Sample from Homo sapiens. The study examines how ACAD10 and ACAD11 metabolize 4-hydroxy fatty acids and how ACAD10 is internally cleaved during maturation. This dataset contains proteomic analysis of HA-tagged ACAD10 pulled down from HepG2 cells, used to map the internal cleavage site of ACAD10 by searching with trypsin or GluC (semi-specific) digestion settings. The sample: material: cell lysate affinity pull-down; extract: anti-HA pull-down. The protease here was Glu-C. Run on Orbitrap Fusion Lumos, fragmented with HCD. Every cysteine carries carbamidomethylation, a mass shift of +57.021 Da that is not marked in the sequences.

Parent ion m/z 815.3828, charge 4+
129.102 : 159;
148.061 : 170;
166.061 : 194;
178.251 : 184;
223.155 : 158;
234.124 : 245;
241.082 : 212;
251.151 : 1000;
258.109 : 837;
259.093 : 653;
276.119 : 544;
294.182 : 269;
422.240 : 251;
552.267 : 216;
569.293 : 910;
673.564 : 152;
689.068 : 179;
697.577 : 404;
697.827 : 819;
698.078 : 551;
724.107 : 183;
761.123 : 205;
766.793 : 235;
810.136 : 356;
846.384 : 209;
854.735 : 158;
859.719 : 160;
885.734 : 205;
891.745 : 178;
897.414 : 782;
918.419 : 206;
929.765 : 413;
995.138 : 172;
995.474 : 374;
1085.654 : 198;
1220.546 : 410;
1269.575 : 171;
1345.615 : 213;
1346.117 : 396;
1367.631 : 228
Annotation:
148.061,y1 +E
276.119,y2 +Q
569.293,y5 +PPV
918.419,y8 +GYE
251.151,b2 +LH
1345.615,b27++
897.414,b27+++
929.765,b28+++ +P
995.138,b30+++ +PV
258.109,y2-H2O
259.093,y2-NH3
552.267,y5-NH3
223.155,a2
294.182,internal PPV
422.240,internal PPVQ
995.474,b30+++ M+1
1346.117,b27++ M+1
Putative peptide: LHGEGSSSGKATGDETGAKVERADGYEPPVQE (60%)
Neutral mass: 3257.502 Da